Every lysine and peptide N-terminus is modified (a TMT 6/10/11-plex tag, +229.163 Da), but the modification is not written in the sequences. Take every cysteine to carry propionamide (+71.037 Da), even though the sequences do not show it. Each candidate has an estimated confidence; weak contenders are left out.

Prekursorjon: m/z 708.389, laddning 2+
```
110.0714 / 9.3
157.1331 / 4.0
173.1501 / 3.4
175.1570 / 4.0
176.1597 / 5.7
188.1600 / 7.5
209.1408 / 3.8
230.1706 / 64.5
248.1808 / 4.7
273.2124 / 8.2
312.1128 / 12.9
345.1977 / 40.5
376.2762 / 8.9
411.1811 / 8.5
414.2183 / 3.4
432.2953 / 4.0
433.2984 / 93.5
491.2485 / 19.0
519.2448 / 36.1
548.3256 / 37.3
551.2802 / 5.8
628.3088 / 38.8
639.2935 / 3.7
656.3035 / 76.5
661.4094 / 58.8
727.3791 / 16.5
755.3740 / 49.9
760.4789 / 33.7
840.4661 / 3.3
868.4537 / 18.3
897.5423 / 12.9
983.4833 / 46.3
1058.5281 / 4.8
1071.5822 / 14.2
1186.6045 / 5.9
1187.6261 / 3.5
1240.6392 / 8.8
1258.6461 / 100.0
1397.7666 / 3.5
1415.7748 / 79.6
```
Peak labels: 376.2762 -> y1 +K; 433.2984 -> y2 +G; 548.3256 -> y3 +D; 661.4094 -> y4 +I; 760.4789 -> y5 +V; 897.5423 -> y6 +H; 1071.5822 -> y7 +C; 345.1977 -> b1 +D; 519.2448 -> b2 +C; 656.3035 -> b3 +H; 755.3740 -> b4 +V; 868.4537 -> b5 +I; 983.4833 -> b6 +D; 491.2485 -> a2; 628.3088 -> a3; 727.3791 -> a4; 840.4661 -> a5; 1415.7748 -> parent; 312.1128 -> CH internal; 411.1811 -> CHV internal; 110.0714 -> H immonium; 230.1706 -> whole tag
Peptide call: DCHVIDGK 99%
Calculated mass: 1414.7644 Da
Bonds covered: 7 of 7
Residues whose order the peaks leave open: none

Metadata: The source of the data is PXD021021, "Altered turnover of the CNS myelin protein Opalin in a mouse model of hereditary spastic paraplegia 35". Organism: Mus musculus. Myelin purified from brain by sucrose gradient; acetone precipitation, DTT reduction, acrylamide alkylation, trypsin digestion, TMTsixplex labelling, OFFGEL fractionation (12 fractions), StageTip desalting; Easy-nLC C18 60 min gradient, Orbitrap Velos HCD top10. enzyme=trypsin. MS used: LTQ Orbitrap Velos. The peak lists were processed by MaxQuant, which moves fragments of known charge to their 1+ m/z.